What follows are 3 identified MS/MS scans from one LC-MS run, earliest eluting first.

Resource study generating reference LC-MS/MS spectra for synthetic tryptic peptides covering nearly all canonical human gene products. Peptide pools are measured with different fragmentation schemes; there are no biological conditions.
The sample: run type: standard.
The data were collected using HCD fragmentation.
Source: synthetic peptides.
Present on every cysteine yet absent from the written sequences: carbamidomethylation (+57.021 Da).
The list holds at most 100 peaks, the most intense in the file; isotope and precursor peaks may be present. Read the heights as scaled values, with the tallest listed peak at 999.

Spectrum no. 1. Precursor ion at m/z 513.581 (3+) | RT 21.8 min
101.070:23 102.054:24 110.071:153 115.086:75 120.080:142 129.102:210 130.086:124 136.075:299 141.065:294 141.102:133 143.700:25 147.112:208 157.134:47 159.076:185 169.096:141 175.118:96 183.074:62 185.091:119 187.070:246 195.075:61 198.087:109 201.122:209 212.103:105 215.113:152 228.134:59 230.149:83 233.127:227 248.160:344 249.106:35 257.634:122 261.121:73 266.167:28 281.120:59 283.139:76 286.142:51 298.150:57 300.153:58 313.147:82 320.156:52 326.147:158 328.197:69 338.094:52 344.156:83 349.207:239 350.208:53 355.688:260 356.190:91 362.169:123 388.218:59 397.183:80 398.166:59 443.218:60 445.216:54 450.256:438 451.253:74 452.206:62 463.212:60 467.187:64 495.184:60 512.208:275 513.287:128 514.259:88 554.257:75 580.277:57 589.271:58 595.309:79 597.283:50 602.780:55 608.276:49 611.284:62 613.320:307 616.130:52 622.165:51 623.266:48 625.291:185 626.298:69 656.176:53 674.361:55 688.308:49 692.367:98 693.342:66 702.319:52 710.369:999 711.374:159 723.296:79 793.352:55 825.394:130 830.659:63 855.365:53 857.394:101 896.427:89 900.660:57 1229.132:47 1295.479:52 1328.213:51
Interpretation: ADINTQADPYTTTK (prob. 0.99)
PTMs: none | Cleavages seen: 10 of 13 | Precursor neutral mass: 1537.721 Da | Stretches of unproven order: A1-D2, N4-Q6
Peak annotations: 147.112 (y(1)), 248.160 (y(2)), 349.207 (y(3)), 450.256 (y(4)), 613.320 (y(5)), 710.369 (y(6)), 355.688 (y(6) 2+), 825.394 (y(7)), 896.427 (y(8)), 187.070 (b(2)), 300.153 (b(3)), 129.102 (y(1)-H2O), 130.086 (y(1)-NH3), 230.149 (y(2)-H2O), 595.309 (y(5)-H2O), 692.367 (y(6)-H2O), 693.342 (y(6)-NH3), 611.284 (y(11)-H2O 2+), 625.291 (b(6)-H2O), 159.076 (a(2)), 228.134 (int(IN)), 233.127 (int(PY-CO)), 261.121 (int(PY)), 326.147 (int(NTQ-H2O)), 344.156 (int(NTQ)), 362.169 (int(PYT)), 101.070 (imm(Q)), 136.075 (imm(Y)), 350.208 (y(3) iso1), 356.190 (y(6) 2+ iso1), 626.298 (b(6)-H2O iso1), 711.374 (y(6) iso1)

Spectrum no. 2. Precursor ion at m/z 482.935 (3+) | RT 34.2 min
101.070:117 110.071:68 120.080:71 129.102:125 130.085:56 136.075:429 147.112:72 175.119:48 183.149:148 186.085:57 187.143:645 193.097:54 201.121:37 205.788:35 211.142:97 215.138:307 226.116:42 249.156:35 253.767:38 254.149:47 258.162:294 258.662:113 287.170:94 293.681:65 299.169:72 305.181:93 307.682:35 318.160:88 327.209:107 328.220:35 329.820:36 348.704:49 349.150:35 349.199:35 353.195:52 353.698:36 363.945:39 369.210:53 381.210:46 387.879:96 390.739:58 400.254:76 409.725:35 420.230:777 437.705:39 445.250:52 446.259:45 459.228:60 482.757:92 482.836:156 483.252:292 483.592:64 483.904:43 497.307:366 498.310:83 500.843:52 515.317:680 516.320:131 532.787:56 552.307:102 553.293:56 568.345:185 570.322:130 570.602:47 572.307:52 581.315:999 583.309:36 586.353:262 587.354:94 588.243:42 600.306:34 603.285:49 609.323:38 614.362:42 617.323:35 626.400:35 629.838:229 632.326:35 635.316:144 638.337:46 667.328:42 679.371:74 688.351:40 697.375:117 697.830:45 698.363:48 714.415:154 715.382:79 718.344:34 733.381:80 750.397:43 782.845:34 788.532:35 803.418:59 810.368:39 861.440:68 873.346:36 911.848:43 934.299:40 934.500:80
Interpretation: TLLGQGYQAPLSAK (prob. 0.99)
PTMs: none | Cleavages seen: 9 of 13 | Precursor neutral mass: 1445.783 Da | Stretches of unproven order: T1-L2, G4-Q5, P10-L11, S12-A13
Peak annotations: 147.112 (y(1)), 305.181 (y(3)), 515.317 (y(5)), 258.162 (y(5) 2+), 586.353 (y(6)), 293.681 (y(6) 2+), 714.415 (y(7)), 934.500 (y(9)), 215.138 (b(2)), 328.220 (b(3)), 570.322 (b(6)), 733.381 (b(7)), 861.440 (b(8)), 129.102 (y(1)-H2O), 130.085 (y(1)-NH3), 201.121 (y(2)-NH3), 287.170 (y(3)-H2O), 400.254 (y(4)-H2O), 497.307 (y(5)-H2O), 249.156 (y(5)-H2O 2+), 568.345 (y(6)-H2O), 348.704 (y(7)-H2O 2+), 349.199 (y(7)-NH3 2+), 552.307 (b(6)-H2O), 553.293 (b(6)-NH3), 187.143 (a(2)), 183.149 (int(PL-CO)), 186.085 (int(GQ)), 211.142 (int(PL)), 299.169 (int(LGQ)), 349.150 (int(QGY)), 369.210 (int(APLS)), 101.070 (imm(Q)), 136.075 (imm(Y)), 258.662 (y(5) 2+ iso1), 498.310 (y(5)-H2O iso1), 516.320 (y(5) iso1), 587.354 (y(6) iso1)

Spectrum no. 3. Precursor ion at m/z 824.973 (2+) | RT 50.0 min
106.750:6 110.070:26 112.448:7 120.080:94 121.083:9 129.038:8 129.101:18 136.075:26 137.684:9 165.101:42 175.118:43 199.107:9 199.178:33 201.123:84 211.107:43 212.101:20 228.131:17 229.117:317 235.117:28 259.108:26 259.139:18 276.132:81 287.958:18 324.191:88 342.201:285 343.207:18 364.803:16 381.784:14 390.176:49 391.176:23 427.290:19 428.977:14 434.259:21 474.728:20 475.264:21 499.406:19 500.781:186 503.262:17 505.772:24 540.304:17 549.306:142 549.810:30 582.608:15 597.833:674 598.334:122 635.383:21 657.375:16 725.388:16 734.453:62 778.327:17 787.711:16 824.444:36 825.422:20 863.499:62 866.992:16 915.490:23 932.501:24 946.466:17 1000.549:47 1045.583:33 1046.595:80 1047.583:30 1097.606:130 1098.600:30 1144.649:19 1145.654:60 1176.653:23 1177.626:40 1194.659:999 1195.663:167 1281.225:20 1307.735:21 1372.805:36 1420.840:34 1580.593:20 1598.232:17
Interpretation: EVLIPPHEVFLVTR (prob. 0.99)
PTMs: none | Cleavages seen: 9 of 13 | Precursor neutral mass: 1647.931 Da | Stretches of unproven order: E1-V2, F10-T13
Peak annotations: 175.118 (y(1)), 635.383 (y(5)), 734.453 (y(6)), 863.499 (y(7)), 1000.549 (y(8)), 500.781 (y(8) 2+), 1097.606 (y(9)), 549.306 (y(9) 2+), 1194.659 (y(10)), 597.833 (y(10) 2+), 1307.735 (y(11)), 229.117 (b(2)), 342.201 (b(3)), 915.490 (b(8)), 259.139 (y(2)-NH3), 540.304 (y(9)-H2O 2+), 1176.653 (y(10)-H2O), 1177.626 (y(10)-NH3), 211.107 (b(2)-H2O), 324.191 (b(3)-H2O), 201.123 (a(2)), 235.117 (int(PH)), 110.070 (imm(H)), 120.080 (imm(F)), 121.083 (imm(F) iso1), 343.207 (b(3) iso1), 549.810 (y(9) 2+ iso1), 598.334 (y(10) 2+ iso1), 1195.663 (y(10) iso1)